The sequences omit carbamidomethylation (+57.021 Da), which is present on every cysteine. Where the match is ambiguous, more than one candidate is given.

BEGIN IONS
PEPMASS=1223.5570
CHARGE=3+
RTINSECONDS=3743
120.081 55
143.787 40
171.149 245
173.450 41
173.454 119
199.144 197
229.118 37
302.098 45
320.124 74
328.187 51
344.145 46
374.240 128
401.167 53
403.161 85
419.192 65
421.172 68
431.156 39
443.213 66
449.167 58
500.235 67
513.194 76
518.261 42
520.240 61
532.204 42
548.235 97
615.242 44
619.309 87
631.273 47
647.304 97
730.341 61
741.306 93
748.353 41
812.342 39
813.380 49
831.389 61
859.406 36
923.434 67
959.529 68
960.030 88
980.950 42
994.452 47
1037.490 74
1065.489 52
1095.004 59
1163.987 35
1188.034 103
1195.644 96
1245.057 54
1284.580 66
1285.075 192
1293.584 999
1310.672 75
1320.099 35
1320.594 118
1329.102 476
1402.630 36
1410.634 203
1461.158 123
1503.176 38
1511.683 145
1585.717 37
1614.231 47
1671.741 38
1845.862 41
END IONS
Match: VVEDGFTTYAPNGEDIDQYEDDSYRNTTVNLK
Confidence: high
Other contenders: none in contention
Modifications: none | Theoretical neutral mass: 3667.6438 Da | Error: +1.5 ppm | Share of listed intensity explained: 82% | Cleavages seen: 19 of 31 | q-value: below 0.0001 | Measured neutral mass: 3667.649 Da
Labelled peaks: 120.081 immonium F; 171.149 a2; 199.144 b2; 229.118 int VE; 302.098 int EDG; 320.124 int DGF; 328.187 b3; 344.145 int VED; 374.240 y3; 401.167 int VEDG; 403.161 int QYE-H2O; 421.172 int QYE; 443.213 b4; 449.167 int EDGF; 500.235 b5; 513.194 int PNGED; 520.240 int IDQY; 619.309 a6; 647.304 b6; 730.341 b7-H2O; 748.353 b7; 831.389 b8-H2O; 859.406 y14^2; 923.434 y15^2; 980.950 y16^2; 994.452 b9-H2O; 1037.490 y17^2; 1065.489 b10-H2O; 1095.004 y18^2; 1188.034 y20^2; 1195.644 y10; 1245.057 y21^2; 1284.580 y22-H2O^2; 1285.075 y22-NH3^2; 1293.584 y22^2; 1310.672 y11; 1320.099 y23-H2O^2; 1320.594 y23-NH3^2; 1329.102 y23^2; 1410.634 y24^2; 1461.158 y25^2; 1503.176 y26-NH3^2; 1511.683 y26^2; 1845.862 y15

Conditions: Species in the dataset: Sulfurospirillum multivorans and Sulfurospirillum cavolei NBRC 109482. Conditions of this sample: material: cells; extract: crude extract, short SDS gel cleanup. The digest was prepared with trypsin. Tandem mass spectra were obtained on Orbitrap Fusion by means of HCD fragmentation.